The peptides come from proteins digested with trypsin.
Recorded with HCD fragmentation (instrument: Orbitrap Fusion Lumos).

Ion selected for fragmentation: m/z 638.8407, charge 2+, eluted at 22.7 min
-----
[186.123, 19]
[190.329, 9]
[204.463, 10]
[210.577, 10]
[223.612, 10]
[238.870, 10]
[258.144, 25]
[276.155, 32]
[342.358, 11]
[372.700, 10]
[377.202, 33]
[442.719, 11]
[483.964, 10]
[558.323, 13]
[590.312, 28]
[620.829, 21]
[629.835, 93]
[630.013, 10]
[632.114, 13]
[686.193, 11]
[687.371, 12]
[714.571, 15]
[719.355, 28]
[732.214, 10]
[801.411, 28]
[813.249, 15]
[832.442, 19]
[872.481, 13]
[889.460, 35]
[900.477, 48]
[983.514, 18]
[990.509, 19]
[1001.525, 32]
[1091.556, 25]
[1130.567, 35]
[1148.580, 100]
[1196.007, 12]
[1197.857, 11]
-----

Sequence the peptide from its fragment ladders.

From precursor m/z 638.8407 and charge 2+, the neutral mass comes to 1275.667 Da.

y series (read from the C-terminus; start 19.018, water plus a proton):
y2 276.155: +257.137 = a mass that would fit E + K, or R + T
y3 377.202: +101.047 = T
y 590.312: +213.110 = a mass that would fit G + R, or N + V
y 719.355: +129.043 = E
y 832.442: +113.087 = L/I
y 889.460: +57.018 = G
y 990.509: +101.049 = T
y 1091.556: +101.047 = T
y 1148.580: +57.024 = G
Delta (MH+ - last y): 128.09 = K

Series: b; read from: N-terminus; start: a proton (1.007):
b2 186.123: +185.116 = a mass that would fit G + K
b 558.323: +372.200 = an unresolved gap
b 687.371: +129.048 = E
b 801.411: +114.040 = maybe N, or G + G
b 900.477: +99.066 = V
b 1001.525: +101.048 = T
b 1130.567: +129.042 = E
Between the last b ion and the whole peptide (MH+ - H2O): 128.10 = K

These steps get as far as KGTTGLE{114.040}VTEK, leaving the gaps open. L is written for L/I.

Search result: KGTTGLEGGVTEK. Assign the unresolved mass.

114.040: GG, 114.043 by calculation
The peptide's calculated mass is 1275.667 Da.

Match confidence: firm, 99%
Interpreted peaks:
- b2, 186.123
- y2-H2O, 258.144
- y2, 276.155
- b8 2+, 372.700
- y3, 377.202
- b6, 558.323
- y6, 590.312
- prec-H2O 2+, 629.835
- b7, 687.371
- y7, 719.355
- b9, 801.411
- y8, 832.442
- a10, 872.481
- y9, 889.460
- b10, 900.477
- b11-H2O, 983.514
- y10, 990.509
- b11, 1001.525
- y11, 1091.556
- b12, 1130.567
- y12, 1148.580